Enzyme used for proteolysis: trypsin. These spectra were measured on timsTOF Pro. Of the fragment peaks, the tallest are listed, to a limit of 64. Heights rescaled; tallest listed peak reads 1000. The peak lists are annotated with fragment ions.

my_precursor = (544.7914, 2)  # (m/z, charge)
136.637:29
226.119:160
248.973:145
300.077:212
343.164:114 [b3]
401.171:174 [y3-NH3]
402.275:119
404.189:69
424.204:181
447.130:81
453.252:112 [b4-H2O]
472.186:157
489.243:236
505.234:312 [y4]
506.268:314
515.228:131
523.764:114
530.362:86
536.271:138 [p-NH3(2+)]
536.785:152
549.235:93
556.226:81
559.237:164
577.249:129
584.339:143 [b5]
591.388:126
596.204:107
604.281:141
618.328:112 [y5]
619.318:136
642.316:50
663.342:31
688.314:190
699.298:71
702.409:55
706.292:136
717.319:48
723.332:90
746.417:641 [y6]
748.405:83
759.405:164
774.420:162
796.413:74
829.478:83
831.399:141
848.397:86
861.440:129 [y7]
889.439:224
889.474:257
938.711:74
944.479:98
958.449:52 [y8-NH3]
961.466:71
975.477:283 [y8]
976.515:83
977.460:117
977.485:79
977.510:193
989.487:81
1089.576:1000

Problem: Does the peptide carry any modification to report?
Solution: The answer is no.

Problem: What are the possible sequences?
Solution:
1) INDKLSQDR 99%

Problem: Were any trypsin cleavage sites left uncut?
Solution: The chain stayed uncut after K4, which makes 1.

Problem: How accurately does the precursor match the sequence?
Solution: Calculated m/z: 544.7884; error: +5.6 ppm.

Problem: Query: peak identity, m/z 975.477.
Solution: m/z 975.477 is labelled y8, which refers to the last 8 residues (NDKLSQDR), charge 1+.

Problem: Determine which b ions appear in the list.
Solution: b3 and b5.